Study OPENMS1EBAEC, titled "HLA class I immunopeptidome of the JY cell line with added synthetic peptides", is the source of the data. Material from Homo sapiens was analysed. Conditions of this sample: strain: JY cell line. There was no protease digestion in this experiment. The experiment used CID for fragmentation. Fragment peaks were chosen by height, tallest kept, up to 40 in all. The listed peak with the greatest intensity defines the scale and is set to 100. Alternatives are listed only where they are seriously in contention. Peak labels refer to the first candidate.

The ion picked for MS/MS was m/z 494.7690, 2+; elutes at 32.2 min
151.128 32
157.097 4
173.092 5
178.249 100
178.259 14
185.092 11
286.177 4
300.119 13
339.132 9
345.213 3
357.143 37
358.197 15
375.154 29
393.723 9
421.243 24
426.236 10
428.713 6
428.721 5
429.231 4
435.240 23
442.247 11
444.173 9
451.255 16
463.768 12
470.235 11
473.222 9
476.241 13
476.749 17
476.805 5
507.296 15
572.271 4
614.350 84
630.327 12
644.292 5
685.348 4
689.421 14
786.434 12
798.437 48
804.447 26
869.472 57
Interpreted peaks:
157.097	a2
173.092	y2-H2O
185.092	b2
286.177	y3-H2O
300.119	b3
339.132	b4-H2O
345.213	y7 2+
357.143	b4
393.723	y8-H2O 2+
426.236	b9-H2O 2+
435.240	b9 2+
442.247	y9-H2O 2+
444.173	b5
451.255	y9 2+
572.271	b6
685.348	b7
689.421	y7
786.434	y8-H2O
798.437	b8
804.447	y8
869.472	b9
Putative IDs:
#1 SPDGSKILAT | 0.99
PTMs: none
Elemental formula: C42H73N11O16
Intensity explained: 44%
Bond coverage: 9 of 9
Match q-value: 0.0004
Protein match: Aladin (AAAS, Q9NRG9)
Location: 296-305
Species: Homo sapiens
Observed mass: 987.523 Da
Order not shown by the fragments: none